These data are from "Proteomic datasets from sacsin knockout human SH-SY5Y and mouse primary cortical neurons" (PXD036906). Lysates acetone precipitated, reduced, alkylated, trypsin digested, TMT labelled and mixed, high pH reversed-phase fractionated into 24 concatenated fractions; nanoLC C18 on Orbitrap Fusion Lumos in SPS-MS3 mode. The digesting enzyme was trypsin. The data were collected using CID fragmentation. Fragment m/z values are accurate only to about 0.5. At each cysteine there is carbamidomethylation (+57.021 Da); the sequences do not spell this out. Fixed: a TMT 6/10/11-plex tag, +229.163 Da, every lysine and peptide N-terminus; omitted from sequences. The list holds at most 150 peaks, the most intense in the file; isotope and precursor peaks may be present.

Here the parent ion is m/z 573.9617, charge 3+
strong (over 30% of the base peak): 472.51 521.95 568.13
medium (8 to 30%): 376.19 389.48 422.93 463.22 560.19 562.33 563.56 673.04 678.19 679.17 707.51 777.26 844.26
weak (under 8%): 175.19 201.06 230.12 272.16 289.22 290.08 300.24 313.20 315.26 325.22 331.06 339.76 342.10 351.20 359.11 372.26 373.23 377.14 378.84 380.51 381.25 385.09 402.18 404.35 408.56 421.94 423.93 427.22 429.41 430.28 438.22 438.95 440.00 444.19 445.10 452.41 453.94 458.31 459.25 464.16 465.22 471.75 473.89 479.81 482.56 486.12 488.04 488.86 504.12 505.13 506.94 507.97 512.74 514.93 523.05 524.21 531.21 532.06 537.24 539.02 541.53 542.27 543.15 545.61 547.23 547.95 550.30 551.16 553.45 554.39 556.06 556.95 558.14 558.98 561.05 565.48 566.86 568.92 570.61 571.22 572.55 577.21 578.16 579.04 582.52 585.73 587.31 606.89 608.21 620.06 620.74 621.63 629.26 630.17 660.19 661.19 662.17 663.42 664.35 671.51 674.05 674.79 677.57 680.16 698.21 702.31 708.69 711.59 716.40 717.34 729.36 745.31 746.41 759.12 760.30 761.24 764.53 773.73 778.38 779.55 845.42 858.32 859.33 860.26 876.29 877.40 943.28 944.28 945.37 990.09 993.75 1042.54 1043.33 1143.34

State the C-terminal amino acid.
Arginine, written R.

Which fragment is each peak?
463.22: y4
577.21: y5 +N
678.19: y6 +T
777.26: y7 +V
389.48: y7^2
876.29: y8 +V
438.95: y8^2
745.31: b5
844.26: b6 +V
422.93: b6^2
943.28: b7 +V
472.51: b7^2
521.95: b8^2 +V
673.04: b11^2 +TNS
716.40: b12^2 +S
560.19: y5-NH3
661.19: y6-NH3
760.30: y7-NH3
707.51: b12-H2O^2
376.19: y3 or a2
568.13: prec-H2O^3
464.16: y4+i
561.05: y5-NH3+i
662.17: y6-NH3+i
679.17: y6+i
746.41: b5+i
761.24: y7-NH3+i
778.38: y7+i
845.42: b6+i
877.40: y8+i
944.28: b7+i

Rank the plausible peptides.
SSPEDVVVTNSSNR - firm, 99%

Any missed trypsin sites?
No missed sites.